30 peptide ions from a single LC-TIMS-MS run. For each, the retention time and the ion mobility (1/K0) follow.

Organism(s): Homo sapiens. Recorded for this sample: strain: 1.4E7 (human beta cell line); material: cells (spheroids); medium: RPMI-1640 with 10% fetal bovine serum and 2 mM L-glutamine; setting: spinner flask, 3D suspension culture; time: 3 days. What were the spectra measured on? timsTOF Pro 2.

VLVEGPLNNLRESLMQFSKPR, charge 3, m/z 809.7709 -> 1/K0 1.050, RT 40.3 min
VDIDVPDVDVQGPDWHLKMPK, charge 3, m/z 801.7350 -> 1/K0 0.925, RT 34.9 min
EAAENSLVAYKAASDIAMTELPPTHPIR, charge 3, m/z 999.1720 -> 1/K0 1.191, RT 35.4 min
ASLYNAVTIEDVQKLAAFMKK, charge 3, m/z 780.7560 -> 1/K0 1.025, RT 41.8 min
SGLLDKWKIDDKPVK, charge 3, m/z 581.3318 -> 1/K0 0.838, RT 24.8 min
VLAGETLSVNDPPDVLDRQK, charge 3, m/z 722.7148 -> 1/K0 0.898, RT 28.7 min
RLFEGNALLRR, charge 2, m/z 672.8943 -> 1/K0 0.983, RT 20.0 min
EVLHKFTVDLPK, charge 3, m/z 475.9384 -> 1/K0 0.799, RT 24.6 min
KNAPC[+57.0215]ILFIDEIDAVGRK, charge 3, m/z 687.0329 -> 1/K0 0.918, RT 36.4 min
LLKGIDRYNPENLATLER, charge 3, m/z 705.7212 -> 1/K0 0.907, RT 29.4 min
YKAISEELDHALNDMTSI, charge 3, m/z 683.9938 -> 1/K0 0.846, RT 37.6 min
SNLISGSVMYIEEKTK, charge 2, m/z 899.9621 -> 1/K0 1.187, RT 34.2 min
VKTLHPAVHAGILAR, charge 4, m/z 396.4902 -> 1/K0 0.795, RT 13.8 min
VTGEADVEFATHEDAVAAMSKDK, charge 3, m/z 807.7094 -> 1/K0 1.037, RT 25.4 min
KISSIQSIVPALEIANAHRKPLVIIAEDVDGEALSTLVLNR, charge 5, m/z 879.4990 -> 1/K0 1.086, RT 42.2 min
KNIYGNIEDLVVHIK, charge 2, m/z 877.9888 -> 1/K0 1.126, RT 35.7 min
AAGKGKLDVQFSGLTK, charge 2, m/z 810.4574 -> 1/K0 1.081, RT 20.2 min
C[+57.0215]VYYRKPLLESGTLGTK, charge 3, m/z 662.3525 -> 1/K0 0.872, RT 20.1 min
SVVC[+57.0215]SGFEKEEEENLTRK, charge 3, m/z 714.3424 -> 1/K0 0.926, RT 19.6 min
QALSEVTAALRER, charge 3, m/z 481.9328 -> 1/K0 0.790, RT 26.7 min
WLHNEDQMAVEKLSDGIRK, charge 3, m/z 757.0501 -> 1/K0 0.965, RT 25.4 min
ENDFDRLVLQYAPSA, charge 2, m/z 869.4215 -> 1/K0 1.041, RT 39.4 min
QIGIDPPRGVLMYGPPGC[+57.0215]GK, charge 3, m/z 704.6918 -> 1/K0 0.878, RT 32.1 min
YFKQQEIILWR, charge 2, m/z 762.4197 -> 1/K0 1.017, RT 31.8 min
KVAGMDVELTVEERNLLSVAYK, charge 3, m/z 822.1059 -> 1/K0 1.041, RT 37.4 min
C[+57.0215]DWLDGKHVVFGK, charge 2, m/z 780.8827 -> 1/K0 1.053, RT 27.2 min
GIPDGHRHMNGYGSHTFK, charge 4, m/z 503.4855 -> 1/K0 0.773, RT 9.5 min
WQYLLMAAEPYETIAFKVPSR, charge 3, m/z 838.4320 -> 1/K0 1.065, RT 42.1 min
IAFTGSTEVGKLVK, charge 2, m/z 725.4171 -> 1/K0 1.051, RT 26.4 min
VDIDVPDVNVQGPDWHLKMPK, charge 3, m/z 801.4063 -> 1/K0 0.940, RT 34.4 min